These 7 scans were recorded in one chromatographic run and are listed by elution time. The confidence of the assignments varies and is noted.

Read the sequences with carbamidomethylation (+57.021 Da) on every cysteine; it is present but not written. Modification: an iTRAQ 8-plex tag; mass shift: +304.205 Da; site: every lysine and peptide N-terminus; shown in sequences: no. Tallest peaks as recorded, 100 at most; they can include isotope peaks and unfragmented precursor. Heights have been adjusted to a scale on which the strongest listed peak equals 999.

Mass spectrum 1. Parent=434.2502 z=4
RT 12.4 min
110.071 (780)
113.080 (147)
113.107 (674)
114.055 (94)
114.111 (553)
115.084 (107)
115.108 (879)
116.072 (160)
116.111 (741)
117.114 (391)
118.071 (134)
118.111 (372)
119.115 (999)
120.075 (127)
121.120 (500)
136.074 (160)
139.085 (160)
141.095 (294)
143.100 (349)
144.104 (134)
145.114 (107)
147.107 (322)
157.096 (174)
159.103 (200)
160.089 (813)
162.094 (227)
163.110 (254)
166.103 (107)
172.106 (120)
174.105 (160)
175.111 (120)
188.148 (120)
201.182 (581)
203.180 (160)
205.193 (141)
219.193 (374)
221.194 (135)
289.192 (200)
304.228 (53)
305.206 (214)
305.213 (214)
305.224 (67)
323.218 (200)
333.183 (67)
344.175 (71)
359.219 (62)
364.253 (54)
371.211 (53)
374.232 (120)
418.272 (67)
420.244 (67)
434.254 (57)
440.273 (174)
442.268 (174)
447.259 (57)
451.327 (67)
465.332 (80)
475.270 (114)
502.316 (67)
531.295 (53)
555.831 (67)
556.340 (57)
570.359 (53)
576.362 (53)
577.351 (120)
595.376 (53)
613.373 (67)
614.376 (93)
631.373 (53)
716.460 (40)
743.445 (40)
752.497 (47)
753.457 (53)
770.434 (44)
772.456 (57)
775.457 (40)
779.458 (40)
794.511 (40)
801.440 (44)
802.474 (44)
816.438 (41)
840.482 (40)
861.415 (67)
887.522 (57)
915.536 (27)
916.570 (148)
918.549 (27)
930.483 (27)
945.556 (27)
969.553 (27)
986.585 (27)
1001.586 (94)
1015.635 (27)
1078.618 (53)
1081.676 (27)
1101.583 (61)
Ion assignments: -
Proposed peptide: none found

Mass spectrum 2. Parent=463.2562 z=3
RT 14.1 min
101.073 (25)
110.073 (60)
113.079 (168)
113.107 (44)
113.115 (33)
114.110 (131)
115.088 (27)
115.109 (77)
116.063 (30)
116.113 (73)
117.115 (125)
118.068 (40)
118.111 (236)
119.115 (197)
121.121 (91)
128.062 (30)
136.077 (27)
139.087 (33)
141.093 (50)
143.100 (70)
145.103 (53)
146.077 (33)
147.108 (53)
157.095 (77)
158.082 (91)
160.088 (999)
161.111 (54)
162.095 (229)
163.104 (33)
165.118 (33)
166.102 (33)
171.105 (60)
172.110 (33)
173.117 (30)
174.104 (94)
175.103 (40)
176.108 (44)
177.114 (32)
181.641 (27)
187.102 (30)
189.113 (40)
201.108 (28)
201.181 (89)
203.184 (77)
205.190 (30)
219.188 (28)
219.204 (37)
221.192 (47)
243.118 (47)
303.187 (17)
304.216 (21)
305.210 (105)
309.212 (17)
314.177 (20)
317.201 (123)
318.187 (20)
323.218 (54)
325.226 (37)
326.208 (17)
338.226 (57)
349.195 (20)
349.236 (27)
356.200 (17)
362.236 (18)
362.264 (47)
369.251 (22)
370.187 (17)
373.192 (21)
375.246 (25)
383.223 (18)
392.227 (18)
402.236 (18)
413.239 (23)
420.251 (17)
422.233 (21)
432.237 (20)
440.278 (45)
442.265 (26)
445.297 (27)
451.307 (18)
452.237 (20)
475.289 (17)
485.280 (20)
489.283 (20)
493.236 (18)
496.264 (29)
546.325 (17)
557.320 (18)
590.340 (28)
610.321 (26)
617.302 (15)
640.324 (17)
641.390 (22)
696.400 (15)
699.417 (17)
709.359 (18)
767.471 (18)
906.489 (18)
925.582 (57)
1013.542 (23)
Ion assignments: -
Proposed peptide: no confident match

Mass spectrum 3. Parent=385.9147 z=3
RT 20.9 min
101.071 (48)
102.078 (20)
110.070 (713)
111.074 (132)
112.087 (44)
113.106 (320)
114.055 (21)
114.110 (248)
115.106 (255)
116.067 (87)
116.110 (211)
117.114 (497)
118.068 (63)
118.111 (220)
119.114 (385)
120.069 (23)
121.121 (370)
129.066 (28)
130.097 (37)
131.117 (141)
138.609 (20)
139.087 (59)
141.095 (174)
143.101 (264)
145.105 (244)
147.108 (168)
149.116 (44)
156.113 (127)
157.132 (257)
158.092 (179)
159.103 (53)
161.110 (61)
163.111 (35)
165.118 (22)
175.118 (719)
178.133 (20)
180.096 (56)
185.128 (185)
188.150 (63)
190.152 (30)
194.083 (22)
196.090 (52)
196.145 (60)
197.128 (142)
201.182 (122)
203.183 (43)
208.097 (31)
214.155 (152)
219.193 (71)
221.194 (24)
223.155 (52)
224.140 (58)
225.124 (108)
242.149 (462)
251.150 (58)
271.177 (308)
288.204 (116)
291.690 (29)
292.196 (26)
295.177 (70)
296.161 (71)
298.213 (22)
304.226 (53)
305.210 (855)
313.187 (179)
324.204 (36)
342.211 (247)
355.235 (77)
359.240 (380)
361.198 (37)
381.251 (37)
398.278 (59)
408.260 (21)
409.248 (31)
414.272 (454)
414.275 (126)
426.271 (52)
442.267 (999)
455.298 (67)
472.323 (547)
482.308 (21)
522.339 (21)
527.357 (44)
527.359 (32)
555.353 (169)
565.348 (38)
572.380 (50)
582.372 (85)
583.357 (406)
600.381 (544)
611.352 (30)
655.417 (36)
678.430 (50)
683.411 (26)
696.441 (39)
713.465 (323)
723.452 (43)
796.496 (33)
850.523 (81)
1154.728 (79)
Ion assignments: -
Proposed peptide: unknown

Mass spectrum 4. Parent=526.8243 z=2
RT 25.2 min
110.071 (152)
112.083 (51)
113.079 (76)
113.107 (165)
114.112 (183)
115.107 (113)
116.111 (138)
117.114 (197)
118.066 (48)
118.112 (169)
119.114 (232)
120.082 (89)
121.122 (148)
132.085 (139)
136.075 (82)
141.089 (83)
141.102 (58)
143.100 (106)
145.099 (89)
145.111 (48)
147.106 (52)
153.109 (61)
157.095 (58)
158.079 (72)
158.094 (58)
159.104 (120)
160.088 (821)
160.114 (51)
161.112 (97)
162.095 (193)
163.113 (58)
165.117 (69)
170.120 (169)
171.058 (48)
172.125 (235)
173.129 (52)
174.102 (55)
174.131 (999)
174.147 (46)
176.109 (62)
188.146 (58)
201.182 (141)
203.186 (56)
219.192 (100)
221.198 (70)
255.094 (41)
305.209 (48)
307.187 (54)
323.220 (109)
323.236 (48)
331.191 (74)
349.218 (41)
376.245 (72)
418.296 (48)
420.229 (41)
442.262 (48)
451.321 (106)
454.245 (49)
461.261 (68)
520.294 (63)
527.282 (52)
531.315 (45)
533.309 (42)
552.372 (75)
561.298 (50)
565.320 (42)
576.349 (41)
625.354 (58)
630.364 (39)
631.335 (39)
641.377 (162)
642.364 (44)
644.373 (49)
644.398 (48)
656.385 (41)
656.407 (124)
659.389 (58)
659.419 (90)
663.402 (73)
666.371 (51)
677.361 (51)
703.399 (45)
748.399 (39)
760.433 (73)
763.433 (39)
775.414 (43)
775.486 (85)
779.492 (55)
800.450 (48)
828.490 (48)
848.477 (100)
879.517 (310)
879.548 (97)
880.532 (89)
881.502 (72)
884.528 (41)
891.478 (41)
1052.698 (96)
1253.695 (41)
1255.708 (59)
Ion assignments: -
Proposed peptide: unassigned

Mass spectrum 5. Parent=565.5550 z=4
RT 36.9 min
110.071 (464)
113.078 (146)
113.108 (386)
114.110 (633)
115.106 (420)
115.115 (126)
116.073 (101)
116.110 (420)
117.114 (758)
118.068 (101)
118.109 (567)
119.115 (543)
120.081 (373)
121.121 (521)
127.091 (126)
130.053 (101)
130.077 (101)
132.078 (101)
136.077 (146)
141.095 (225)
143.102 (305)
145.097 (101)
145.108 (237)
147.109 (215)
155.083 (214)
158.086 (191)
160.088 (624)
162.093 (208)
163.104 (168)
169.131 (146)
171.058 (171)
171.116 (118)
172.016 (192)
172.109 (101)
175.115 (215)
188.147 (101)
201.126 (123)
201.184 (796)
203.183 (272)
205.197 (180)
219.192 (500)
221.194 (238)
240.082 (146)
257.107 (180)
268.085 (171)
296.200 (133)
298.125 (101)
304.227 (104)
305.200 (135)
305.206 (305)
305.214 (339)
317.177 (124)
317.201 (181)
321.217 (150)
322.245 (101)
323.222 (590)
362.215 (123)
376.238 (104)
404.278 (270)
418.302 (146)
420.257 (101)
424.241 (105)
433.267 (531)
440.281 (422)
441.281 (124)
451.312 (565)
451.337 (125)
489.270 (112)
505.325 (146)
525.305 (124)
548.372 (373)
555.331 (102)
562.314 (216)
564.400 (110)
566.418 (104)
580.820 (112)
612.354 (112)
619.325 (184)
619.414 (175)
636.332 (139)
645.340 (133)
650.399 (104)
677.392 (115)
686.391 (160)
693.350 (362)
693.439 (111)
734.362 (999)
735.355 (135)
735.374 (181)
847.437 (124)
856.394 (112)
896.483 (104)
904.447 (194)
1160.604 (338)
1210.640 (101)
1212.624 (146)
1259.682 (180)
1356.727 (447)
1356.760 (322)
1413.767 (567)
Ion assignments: -
Proposed peptide: unknown

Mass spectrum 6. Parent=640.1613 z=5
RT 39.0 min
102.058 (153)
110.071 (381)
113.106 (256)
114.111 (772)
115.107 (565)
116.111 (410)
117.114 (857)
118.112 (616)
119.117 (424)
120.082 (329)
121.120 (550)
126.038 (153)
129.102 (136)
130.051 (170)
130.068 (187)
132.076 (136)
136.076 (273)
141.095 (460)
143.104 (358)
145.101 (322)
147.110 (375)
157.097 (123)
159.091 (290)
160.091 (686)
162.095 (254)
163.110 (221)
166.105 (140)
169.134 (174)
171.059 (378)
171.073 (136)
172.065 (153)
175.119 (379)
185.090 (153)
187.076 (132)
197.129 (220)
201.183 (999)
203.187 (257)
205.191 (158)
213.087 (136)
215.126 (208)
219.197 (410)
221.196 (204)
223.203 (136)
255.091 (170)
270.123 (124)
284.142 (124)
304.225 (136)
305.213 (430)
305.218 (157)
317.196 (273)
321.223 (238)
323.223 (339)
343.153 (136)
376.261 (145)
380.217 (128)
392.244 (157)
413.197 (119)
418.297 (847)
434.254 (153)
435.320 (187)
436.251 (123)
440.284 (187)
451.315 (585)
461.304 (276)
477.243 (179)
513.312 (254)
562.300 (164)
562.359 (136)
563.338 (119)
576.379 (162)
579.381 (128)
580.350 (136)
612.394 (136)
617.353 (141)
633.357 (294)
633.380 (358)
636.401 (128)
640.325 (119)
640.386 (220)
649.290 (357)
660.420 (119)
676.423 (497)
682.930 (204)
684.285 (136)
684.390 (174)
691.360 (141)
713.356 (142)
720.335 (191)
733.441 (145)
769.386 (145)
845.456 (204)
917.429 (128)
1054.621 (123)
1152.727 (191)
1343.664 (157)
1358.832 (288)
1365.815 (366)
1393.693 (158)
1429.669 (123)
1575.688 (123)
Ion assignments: -
Proposed peptide: no peptide assigned

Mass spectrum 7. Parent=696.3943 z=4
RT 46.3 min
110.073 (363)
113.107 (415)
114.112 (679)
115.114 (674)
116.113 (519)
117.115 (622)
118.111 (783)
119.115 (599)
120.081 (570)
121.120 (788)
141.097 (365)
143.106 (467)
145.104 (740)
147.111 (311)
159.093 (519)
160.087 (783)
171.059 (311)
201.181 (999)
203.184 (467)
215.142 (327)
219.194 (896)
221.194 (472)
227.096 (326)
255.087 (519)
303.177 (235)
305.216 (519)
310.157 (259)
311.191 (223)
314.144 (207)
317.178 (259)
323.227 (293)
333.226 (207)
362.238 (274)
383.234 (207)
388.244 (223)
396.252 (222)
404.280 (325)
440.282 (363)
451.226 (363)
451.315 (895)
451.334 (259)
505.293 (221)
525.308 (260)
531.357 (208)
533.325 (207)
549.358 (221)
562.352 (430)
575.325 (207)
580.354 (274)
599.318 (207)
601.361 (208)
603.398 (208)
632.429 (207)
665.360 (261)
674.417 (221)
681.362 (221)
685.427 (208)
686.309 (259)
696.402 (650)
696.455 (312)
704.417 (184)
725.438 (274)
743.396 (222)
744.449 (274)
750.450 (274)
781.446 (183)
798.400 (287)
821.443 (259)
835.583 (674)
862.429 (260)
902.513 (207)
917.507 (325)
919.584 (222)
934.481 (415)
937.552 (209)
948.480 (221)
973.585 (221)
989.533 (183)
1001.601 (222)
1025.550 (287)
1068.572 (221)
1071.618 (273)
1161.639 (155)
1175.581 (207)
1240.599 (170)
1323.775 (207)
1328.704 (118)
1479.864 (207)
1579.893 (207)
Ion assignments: -
Proposed peptide: no confident match

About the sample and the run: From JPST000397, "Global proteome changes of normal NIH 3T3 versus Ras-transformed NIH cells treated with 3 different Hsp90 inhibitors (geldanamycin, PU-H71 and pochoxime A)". The sample under study is from Mus musculus. The sample: material: cultured fibroblast cells; time: 24 h treatment; medium: DMEM with 10% fetal bovine serum; mixed in run: normal NIH-3T3 and Ras-transformed NIH-3T3 cells treated with vehicle (DMSO), geldanamycin, PU-H71 or pochoxime A. Proteins were digested with trypsin. Instrument of acquisition: TripleTOF 5600.